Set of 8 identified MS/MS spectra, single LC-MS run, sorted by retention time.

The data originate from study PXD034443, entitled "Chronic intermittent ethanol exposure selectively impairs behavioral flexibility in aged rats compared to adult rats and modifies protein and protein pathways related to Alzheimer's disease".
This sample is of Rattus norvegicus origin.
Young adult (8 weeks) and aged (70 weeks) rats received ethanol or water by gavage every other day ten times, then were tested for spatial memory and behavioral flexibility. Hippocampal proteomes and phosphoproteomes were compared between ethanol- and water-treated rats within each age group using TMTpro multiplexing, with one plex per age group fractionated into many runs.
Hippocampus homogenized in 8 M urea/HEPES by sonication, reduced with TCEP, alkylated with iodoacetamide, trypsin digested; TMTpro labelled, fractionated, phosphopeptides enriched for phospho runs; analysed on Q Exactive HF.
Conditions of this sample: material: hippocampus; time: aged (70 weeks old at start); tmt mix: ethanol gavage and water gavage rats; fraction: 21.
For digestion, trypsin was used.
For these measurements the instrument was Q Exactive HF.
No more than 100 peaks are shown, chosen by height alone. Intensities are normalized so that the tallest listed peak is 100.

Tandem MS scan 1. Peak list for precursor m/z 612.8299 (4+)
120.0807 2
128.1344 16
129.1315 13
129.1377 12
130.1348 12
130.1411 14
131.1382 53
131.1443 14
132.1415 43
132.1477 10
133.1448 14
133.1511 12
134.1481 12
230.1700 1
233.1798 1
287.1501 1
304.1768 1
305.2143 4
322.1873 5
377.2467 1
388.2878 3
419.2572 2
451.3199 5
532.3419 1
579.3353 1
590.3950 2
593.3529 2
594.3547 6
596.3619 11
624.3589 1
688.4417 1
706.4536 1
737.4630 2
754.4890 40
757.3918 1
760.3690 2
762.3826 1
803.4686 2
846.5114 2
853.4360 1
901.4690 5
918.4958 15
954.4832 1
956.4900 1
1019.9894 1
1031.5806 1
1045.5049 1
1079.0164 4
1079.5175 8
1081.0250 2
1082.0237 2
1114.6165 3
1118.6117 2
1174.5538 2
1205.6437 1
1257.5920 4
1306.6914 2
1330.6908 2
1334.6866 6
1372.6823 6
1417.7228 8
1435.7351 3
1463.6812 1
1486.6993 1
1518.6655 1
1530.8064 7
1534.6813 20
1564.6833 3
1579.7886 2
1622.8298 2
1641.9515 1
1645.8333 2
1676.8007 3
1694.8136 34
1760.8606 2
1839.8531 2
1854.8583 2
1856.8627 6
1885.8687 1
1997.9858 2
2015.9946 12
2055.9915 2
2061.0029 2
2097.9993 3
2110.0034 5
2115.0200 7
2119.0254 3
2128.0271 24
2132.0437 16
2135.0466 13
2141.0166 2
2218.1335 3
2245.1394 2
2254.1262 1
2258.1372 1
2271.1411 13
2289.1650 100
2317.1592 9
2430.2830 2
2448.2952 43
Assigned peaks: 451.3199 y1 +K[TMTpro] | 754.4890 y3 +FR | 1114.6165 y7 | 1330.6908 y9 +SE | 1417.7228 y10 +S | 1530.8064 y11 +I | 1645.8333 y12 +D | 1760.8606 y13 +D | 419.2572 b1 +[TMTpro]-N | 532.3419 b2 +L | 688.4417 b3 +R | 803.4686 b4 +D | 918.4958 b5 +D | 1031.5806 b6 +I | 1118.6117 b7 +S | 1205.6437 b8 +S | 1334.6866 b9 +E | 1435.7351 b10 +T | 1579.7886 b12 +SG | 1694.8136 b13 +D | 1997.9858 b15 +FR | 590.3950 y2-NH3 | 737.4630 y3-NH3 | 757.3918 y11-NH3^2 | 901.4690 b5-NH3 | 1676.8007 b13-H2O | 1306.6914 a9 | 2448.2952 precursor | 120.0807 immonium F | 305.2143 whole tag | 128.1344 reporter ion | 129.1315 reporter ion | 129.1377 reporter ion | 130.1348 reporter ion | 130.1411 reporter ion | 131.1382 reporter ion | 131.1443 reporter ion | 132.1415 reporter ion | 132.1477 reporter ion | 133.1448 reporter ion | 133.1511 reporter ion | 134.1481 reporter ion
Peptide call: [TMTpro]-NLRDDISSETSGDFRK[TMTpro], very strong
Modified residues: a TMTpro tag on the N-terminus and a TMTpro tag on K16
Explained intensity: 56%
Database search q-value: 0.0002
Taxon: Rattus norvegicus

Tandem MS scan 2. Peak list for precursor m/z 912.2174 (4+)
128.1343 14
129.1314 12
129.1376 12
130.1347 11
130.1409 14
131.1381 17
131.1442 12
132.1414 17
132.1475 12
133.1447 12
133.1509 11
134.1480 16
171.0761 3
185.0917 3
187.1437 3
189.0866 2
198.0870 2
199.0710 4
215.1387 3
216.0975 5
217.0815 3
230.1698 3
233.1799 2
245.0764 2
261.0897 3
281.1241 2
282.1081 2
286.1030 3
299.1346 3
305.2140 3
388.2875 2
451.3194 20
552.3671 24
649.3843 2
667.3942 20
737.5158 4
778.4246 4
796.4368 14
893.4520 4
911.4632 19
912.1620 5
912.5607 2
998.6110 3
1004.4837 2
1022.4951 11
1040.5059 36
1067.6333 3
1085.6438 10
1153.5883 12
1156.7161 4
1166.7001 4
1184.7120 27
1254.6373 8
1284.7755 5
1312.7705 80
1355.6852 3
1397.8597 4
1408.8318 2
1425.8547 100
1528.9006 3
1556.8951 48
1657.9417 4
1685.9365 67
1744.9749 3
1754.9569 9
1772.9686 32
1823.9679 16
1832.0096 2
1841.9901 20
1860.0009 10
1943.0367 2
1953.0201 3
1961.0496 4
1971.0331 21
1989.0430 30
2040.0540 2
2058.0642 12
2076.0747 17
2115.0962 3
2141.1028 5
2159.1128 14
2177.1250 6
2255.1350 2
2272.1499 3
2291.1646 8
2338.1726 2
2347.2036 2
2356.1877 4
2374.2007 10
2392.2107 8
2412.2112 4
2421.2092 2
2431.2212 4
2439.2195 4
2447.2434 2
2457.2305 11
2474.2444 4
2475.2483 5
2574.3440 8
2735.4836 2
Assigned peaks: 451.3194 y1 +K[TMTpro] | 552.3671 y2 +T | 667.3942 y3 +D | 796.4368 y4 +E | 1040.5059 y6 +ED | 1153.5883 y7 +I | 1254.6373 y8 +T | 1355.6852 y9 +T | 737.5158 b1 +[TMTpro]-K[TMTpro] | 998.6110 b4 +SSS | 1085.6438 b5 +S | 1184.7120 b6 +V | 1312.7705 b7 +Q | 1425.8547 b8 +L | 1556.8951 b9 +M | 1685.9365 b10 +E | 1772.9686 b11 +S | 1860.0009 b12 +S | 1989.0430 b13 +E | 2076.0747 b14 +S | 2177.1250 b15 +T | 2291.1646 b16 +N | 2392.2107 b17 +T | 649.3843 y3-H2O | 778.4246 y4-H2O | 893.4520 y5-H2O | 1022.4951 y6-H2O | 1067.6333 b5-H2O | 1166.7001 b6-H2O | 1408.8318 b8-NH3 | 1754.9569 b11-H2O | 1841.9901 b12-H2O | 1971.0331 b13-H2O | 2058.0642 b14-H2O | 2159.1128 b15-H2O | 2374.2007 b17-H2O | 1156.7161 a6 | 1284.7755 a7 | 1397.8597 a8 | 1528.9006 a9 | 1657.9417 a10 | 1744.9749 a11 | 1832.0096 a12 | 1961.0496 a13 | 171.0761 int. ST-H2O | 187.1437 int. TI-CO | 189.0866 int. ST | 198.0870 int. TN-H2O | 199.0710 int. ES-H2O | 215.1387 int. TI | 216.0975 int. TN | 217.0815 int. ES | 245.0764 int. ED | 261.0897 int. ME | 305.2140 whole tag | 128.1343 reporter ion | 129.1314 reporter ion | 129.1376 reporter ion | 130.1347 reporter ion | 130.1409 reporter ion | 131.1381 reporter ion | 131.1442 reporter ion | 132.1414 reporter ion | 132.1475 reporter ion | 133.1447 reporter ion | 133.1509 reporter ion | 134.1480 reporter ion
Peptide call: [TMTpro]-K[TMTpro]SSSSVQLMESSESTNTTIEDEDTK[TMTpro], very strong
Modified residues: a TMTpro tag on the N-terminus, a TMTpro tag on K1 and a TMTpro tag on K25
Explained intensity: 87%
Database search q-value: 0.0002
Taxon: Rattus norvegicus

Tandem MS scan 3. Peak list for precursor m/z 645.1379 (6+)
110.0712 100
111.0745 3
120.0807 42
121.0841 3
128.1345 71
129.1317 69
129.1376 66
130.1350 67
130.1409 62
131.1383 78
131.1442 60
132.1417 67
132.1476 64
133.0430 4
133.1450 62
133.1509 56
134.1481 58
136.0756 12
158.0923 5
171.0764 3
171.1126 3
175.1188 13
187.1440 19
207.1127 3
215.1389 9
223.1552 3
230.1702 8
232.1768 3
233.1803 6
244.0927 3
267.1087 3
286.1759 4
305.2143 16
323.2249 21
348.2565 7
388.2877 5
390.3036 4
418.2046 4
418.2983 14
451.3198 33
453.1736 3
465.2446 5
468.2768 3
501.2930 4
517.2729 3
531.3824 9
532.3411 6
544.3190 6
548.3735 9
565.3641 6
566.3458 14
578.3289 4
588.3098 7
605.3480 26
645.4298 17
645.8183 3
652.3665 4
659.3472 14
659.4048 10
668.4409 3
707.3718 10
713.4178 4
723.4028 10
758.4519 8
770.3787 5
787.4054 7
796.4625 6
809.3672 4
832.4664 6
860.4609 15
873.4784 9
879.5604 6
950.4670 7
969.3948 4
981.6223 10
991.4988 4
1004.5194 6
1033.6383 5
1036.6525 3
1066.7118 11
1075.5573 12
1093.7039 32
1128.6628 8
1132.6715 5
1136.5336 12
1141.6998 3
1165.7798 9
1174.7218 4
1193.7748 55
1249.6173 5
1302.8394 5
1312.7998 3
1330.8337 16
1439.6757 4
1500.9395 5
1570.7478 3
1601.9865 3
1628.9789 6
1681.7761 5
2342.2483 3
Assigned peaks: 451.3198 y1 +K[TMTpro] | 566.3458 y2 +D | 713.4178 y3 +F | 652.3665 b3 +[TMTpro]-M[Oxidation]TV | 723.4028 b4 +A | 860.4609 b5 +H | 991.4988 b6 +M | 1439.6757 b9 +WFD | 1681.7761 b11 +NQ | 659.4048 b4-CH4SO | 796.4625 b5-CH4SO | 832.4664 a5 | 453.1736 int. HEAD | 110.0712 immonium H | 120.0807 immonium F | 305.2143 whole tag | 128.1345 reporter ion | 129.1317 reporter ion | 129.1376 reporter ion | 130.1350 reporter ion | 130.1409 reporter ion | 131.1383 reporter ion | 131.1442 reporter ion | 132.1417 reporter ion | 132.1476 reporter ion | 133.1450 reporter ion | 133.1509 reporter ion | 134.1481 reporter ion | 111.0745 immonium H iso1 | 121.0841 immonium F iso1
Peptide call: [TMTpro]-M[Oxidation]TVAHMWFDNQIHEADTTEDQSGTSFDK[TMTpro], strong
Modified residues: a TMTpro tag on the N-terminus, oxidation on M1 and a TMTpro tag on K28
Explained intensity: 65%
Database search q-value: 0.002
Taxon: Rattus norvegicus

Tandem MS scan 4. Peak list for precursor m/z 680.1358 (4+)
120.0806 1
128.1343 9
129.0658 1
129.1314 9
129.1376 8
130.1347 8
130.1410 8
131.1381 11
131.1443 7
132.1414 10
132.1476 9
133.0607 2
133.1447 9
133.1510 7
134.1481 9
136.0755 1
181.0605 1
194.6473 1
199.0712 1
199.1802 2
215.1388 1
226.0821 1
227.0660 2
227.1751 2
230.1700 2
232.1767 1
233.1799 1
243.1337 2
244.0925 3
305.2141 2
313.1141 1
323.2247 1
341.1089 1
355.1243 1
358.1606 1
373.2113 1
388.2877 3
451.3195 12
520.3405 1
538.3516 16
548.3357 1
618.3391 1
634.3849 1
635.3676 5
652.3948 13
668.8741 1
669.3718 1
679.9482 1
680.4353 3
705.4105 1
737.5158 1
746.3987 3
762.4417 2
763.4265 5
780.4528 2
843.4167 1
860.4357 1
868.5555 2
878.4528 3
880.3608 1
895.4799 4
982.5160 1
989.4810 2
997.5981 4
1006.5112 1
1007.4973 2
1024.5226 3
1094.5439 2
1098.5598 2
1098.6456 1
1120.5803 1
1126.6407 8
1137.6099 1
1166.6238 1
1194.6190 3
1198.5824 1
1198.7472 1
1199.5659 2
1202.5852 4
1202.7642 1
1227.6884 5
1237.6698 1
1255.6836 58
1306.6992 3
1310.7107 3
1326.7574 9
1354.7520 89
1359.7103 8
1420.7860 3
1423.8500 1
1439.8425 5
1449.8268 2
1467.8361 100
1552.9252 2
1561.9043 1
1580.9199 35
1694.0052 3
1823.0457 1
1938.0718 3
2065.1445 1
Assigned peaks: 451.3195 y1 +K[TMTpro] | 538.3516 y2 +S | 652.3948 y3 +N | 780.4528 y4 +Q | 895.4799 y5 +D | 1024.5226 y6 +E | 1137.6099 y7 +L | 737.5158 b1 +[TMTpro]-K[TMTpro] | 868.5555 b2 +M | 997.5981 b3 +E | 1126.6407 b4 +E | 1255.6836 b5 +E | 1354.7520 b6 +V | 1467.8361 b7 +L | 1580.9199 b8 +L | 1694.0052 b9 +L | 1823.0457 b10 +E | 1938.0718 b11 +D | 520.3405 y2-H2O | 634.3849 y3-H2O | 635.3676 y3-NH3 | 762.4417 y4-H2O | 763.4265 y4-NH3 | 878.4528 y5-NH3 | 1006.5112 y6-H2O | 1007.4973 y6-NH3 | 1120.5803 y7-NH3 | 1237.6698 b5-H2O | 668.8741 b6-H2O^2 | 1449.8268 b7-H2O | 1098.6456 a4 | 1227.6884 a5 | 1326.7574 a6 | 1439.8425 a7 | 1552.9252 a8 | 199.1802 int. LL-CO | 215.1388 int. LE-CO | 227.1751 int. LL | 243.1337 int. LE | 244.0925 int. DQ | 358.1606 int. EEV | 305.2141 whole tag | 128.1343 reporter ion | 129.1314 reporter ion | 129.1376 reporter ion | 130.1347 reporter ion | 130.1410 reporter ion | 131.1381 reporter ion | 131.1443 reporter ion | 132.1414 reporter ion | 132.1476 reporter ion | 133.1447 reporter ion | 133.1510 reporter ion | 134.1481 reporter ion | 669.3718 b6-H2O^2 iso1
Peptide call: [TMTpro]-K[TMTpro]MEEEVLLLEDQNSK[TMTpro], very strong
Modified residues: a TMTpro tag on the N-terminus, a TMTpro tag on K1 and a TMTpro tag on K15
Explained intensity: 88%
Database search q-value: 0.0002
Taxon: Rattus norvegicus

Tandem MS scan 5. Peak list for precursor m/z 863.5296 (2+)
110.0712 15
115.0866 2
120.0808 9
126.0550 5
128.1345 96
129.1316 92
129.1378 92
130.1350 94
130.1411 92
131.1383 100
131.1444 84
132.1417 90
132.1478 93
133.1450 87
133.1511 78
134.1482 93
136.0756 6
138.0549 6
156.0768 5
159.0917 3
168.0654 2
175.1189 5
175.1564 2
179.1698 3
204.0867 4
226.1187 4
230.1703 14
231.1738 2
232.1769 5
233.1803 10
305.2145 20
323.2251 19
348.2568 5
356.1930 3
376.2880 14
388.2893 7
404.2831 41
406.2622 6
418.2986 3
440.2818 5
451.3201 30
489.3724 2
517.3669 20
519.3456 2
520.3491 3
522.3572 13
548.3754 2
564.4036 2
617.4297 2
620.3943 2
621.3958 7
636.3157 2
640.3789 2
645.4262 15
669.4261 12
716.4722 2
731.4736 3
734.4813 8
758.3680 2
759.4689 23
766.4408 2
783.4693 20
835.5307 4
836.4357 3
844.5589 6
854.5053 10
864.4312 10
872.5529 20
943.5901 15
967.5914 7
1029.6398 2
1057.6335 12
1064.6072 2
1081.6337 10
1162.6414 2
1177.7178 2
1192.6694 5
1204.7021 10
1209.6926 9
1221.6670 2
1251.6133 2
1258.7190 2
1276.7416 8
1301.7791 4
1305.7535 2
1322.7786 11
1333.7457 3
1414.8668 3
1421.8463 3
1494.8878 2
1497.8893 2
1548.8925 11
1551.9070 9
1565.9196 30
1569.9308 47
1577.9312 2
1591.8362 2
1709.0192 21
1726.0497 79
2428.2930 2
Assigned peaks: 451.3201 y1 +K[TMTpro] | 522.3572 y2 +A | 669.4261 y3 +F | 783.4693 y4 +N | 854.5053 y5 +A | 967.5914 y6 +L | 1081.6337 y7 +N | 1209.6926 y8 +Q | 1322.7786 y9 +I | 404.2831 b1 +[TMTpro]-V | 517.3669 b2 +I | 645.4262 b3 +Q | 759.4689 b4 +N | 872.5529 b5 +L | 943.5901 b6 +A | 1057.6335 b7 +N | 1204.7021 b8 +F | 766.4408 y4-NH3 | 1064.6072 y7-NH3 | 1192.6694 y8-NH3 | 1305.7535 y9-NH3 | 1258.7190 b9-NH3 | 376.2880 a1 | 489.3724 a2 | 617.4297 a3 | 731.4736 a4 | 844.5589 a5 | 1029.6398 a7 | 1726.0497 precursor | 356.1930 int. IQN | 120.0808 immonium F | 305.2145 whole tag | 128.1345 reporter ion | 129.1316 reporter ion | 129.1378 reporter ion | 130.1350 reporter ion | 130.1411 reporter ion | 131.1383 reporter ion | 131.1444 reporter ion | 132.1417 reporter ion | 132.1478 reporter ion | 133.1450 reporter ion | 133.1511 reporter ion | 134.1482 reporter ion
Peptide call: [TMTpro]-VIQNLANFAK[TMTpro], very strong
Modified residues: a TMTpro tag on the N-terminus and a TMTpro tag on K10
Explained intensity: 82%
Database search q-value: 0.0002
Taxon: Rattus norvegicus

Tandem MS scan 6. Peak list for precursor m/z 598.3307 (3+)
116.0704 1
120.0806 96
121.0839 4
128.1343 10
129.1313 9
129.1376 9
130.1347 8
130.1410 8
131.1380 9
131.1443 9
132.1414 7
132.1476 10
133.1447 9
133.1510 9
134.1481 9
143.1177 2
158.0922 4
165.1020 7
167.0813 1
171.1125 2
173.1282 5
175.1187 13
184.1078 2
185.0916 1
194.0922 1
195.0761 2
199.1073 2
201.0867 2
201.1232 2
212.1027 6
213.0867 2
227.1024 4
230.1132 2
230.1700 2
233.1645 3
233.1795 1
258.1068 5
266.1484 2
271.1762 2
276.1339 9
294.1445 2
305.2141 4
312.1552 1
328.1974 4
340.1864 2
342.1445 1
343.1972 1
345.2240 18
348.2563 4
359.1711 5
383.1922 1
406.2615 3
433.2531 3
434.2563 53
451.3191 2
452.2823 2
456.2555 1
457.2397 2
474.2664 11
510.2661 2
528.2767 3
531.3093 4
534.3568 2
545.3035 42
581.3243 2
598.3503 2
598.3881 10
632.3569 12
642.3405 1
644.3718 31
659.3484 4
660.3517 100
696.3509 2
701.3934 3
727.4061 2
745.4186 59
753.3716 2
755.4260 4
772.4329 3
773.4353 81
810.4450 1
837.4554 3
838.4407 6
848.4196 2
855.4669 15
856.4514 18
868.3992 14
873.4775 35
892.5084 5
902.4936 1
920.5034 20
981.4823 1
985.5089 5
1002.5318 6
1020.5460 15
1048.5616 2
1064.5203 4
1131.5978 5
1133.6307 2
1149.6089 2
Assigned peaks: 175.1187 y1 +R | 345.2240 y3 +GL | 474.2664 y4 +E | 545.3035 y5 +A | 644.3718 y6 +V | 745.4186 y7 +T | 873.4775 y8 +Q | 1020.5460 y9 +F | 1133.6307 y10 +L | 434.2563 b1 +[TMTpro]-E | 531.3093 b2 +P | 660.3517 b3 +E | 773.4353 b4 +L | 920.5034 b5 +F | 1048.5616 b6 +Q | 1149.6089 b7 +T | 158.0922 y1-NH3 | 271.1762 y2-NH3 | 328.1974 y3-NH3 | 456.2555 y4-H2O | 457.2397 y4-NH3 | 528.2767 y5-NH3 | 727.4061 y7-H2O | 855.4669 y8-H2O | 856.4514 y8-NH3 | 1002.5318 y9-H2O | 642.3405 b3-H2O | 755.4260 b4-H2O | 902.4936 b5-H2O | 1131.5978 b7-H2O | 406.2615 a1 | 632.3569 a3 | 892.5084 a5 | 143.1177 int. VA-CO | 171.1125 int. VA | 173.1282 int. TV-CO | 199.1073 int. PE-CO | 201.0867 int. AE | 201.1232 int. TV | 212.1027 int. QT-H2O | 227.1024 int. PE | 230.1132 int. QT | 258.1068 int. AEG | 276.1339 int. FQ | 340.1864 int. PEL | 120.0806 immonium F | 305.2141 whole tag | 128.1343 reporter ion | 129.1313 reporter ion | 129.1376 reporter ion | 130.1347 reporter ion | 130.1410 reporter ion | 131.1380 reporter ion | 131.1443 reporter ion | 132.1414 reporter ion | 132.1476 reporter ion | 133.1447 reporter ion | 133.1510 reporter ion | 134.1481 reporter ion | 121.0839 immonium F iso1
Peptide call: [TMTpro]-EPELFQTVAEGLR, very strong
Modified residues: a TMTpro tag on the N-terminus
Explained intensity: 88%
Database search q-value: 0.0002
Taxon: Rattus norvegicus

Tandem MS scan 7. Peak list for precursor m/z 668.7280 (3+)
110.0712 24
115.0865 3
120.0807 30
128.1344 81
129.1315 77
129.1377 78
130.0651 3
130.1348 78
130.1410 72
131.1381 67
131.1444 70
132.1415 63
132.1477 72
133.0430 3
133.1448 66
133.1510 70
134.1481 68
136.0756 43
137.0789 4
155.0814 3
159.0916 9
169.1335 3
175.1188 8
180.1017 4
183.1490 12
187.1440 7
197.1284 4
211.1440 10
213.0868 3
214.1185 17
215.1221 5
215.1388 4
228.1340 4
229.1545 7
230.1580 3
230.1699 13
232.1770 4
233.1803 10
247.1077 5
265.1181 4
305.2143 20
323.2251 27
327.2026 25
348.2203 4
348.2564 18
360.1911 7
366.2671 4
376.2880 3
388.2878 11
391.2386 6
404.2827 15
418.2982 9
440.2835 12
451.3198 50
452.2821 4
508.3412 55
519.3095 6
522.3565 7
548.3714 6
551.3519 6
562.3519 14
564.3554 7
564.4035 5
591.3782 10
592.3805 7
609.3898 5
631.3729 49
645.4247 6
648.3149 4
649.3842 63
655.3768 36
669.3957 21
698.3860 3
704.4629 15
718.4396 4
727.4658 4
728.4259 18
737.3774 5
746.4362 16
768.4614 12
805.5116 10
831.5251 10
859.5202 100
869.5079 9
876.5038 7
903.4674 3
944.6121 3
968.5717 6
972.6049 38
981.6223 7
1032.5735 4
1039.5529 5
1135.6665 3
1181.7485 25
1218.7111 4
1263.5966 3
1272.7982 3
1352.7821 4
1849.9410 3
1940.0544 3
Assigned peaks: 451.3198 y1 +K[TMTpro] | 508.3412 y2 +G | 655.3768 y3 +M[Oxidation] | 768.4614 y4 +L | 869.5079 y5 +T | 1032.5735 y6 +Y | 404.2827 b1 +[TMTpro]-V | 562.3519 b3 +SA | 649.3842 b4 +S | 746.4362 b5 +P | 859.5202 b6 +L | 972.6049 b7 +L | 1135.6665 b8 +Y | 591.3782 y3-CH4SO | 704.4629 y4-CH4SO | 805.5116 y5-CH4SO | 968.5717 y6-CH4SO | 631.3729 b4-H2O | 728.4259 b5-H2O | 1218.7111 b9-H2O | 376.2880 a1 | 718.4396 a5 | 831.5251 a6 | 944.6121 a7 | 183.1490 int. PL-CO | 187.1440 int. TL-CO | 197.1284 int. TL-H2O | 211.1440 int. PL | 215.1388 int. TL | 247.1077 int. YT-H2O | 265.1181 int. YT | 136.0756 immonium Y | 305.2143 whole tag | 128.1344 reporter ion | 129.1315 reporter ion | 129.1377 reporter ion | 130.1348 reporter ion | 130.1410 reporter ion | 131.1381 reporter ion | 131.1444 reporter ion | 132.1415 reporter ion | 132.1477 reporter ion | 133.1448 reporter ion | 133.1510 reporter ion | 134.1481 reporter ion | 137.0789 immonium Y iso1 | 592.3805 y3-CH4SO iso1
Peptide call: [TMTpro]-VSASPLLYTLM[Oxidation]GK[TMTpro], very strong
Modified residues: a TMTpro tag on the N-terminus, oxidation on M11 and a TMTpro tag on K13
Explained intensity: 78%
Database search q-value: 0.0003
Taxon: Rattus norvegicus

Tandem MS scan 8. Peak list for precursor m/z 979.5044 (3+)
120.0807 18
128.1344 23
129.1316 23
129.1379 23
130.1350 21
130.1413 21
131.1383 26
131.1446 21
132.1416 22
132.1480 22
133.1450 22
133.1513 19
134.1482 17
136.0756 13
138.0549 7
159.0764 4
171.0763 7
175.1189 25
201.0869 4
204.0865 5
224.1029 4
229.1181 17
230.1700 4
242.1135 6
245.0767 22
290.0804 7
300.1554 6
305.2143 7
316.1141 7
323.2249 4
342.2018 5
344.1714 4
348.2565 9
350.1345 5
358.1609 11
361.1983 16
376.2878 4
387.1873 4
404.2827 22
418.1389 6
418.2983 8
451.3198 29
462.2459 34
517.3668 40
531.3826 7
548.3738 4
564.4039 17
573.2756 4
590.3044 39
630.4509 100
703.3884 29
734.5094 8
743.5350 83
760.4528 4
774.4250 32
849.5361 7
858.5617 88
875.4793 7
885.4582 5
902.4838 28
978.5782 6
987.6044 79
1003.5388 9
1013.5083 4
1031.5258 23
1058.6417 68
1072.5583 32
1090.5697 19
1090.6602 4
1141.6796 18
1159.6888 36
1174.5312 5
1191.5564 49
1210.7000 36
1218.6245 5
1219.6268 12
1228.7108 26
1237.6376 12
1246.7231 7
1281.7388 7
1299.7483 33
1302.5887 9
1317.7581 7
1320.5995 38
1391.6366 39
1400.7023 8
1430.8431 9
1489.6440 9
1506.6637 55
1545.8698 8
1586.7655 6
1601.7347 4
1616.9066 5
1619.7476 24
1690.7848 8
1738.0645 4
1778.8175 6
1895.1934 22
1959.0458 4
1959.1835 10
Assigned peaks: 175.1189 y1 +R | 361.1983 y2 +W | 462.2459 y3 +T | 590.3044 y4 +Q | 703.3884 y5 +L | 774.4250 y6 +A | 902.4838 y7 +Q | 1031.5258 y8 +E | 1191.5564 y9 +C[Carbamidomethyl] | 1320.5995 y10 +E | 1391.6366 y11 +A | 1506.6637 y12 +D | 1619.7476 y13 +L | 1690.7848 y14 +A | 404.2827 b1 +[TMTpro]-V | 517.3668 b2 +L | 630.4509 b3 +I | 743.5350 b4 +L | 858.5617 b5 +D | 987.6044 b6 +E | 1058.6417 b7 +A | 1159.6888 b8 +T | 1246.7231 b9 +S | 1317.7581 b10 +A | 1430.8431 b11 +L | 1545.8698 b12 +D | 1616.9066 b13 +A | 344.1714 y2-NH3 | 573.2756 y4-NH3 | 885.4582 y7-NH3 | 1013.5083 y8-H2O | 1174.5312 y9-NH3 | 1302.5887 y10-H2O | 1489.6440 y12-NH3 | 1601.7347 y13-H2O | 1141.6796 b8-H2O | 1228.7108 b9-H2O | 1299.7483 b10-H2O | 376.2878 a1 | 159.0764 int. SA | 201.0869 int. EA | 229.1181 int. LD | 245.0767 int. DE | 290.0804 int. EC[Carbamidomethyl] | 300.1554 int. ALD | 316.1141 int. DEA | 342.2018 int. ILD | 358.1609 int. LDE | 387.1873 int. SALD | 418.1389 int. C[Carbamidomethyl]EQ | 305.2143 whole tag | 128.1344 reporter ion | 129.1316 reporter ion | 129.1379 reporter ion | 130.1350 reporter ion | 130.1413 reporter ion | 131.1383 reporter ion | 131.1446 reporter ion | 132.1416 reporter ion | 132.1480 reporter ion | 133.1450 reporter ion | 133.1513 reporter ion | 134.1482 reporter ion
Peptide call: [TMTpro]-VLILDEATSALDAEC[Carbamidomethyl]EQALQTWR, very strong
Modified residues: a TMTpro tag on the N-terminus and carbamidomethylation on C15
Explained intensity: 80%
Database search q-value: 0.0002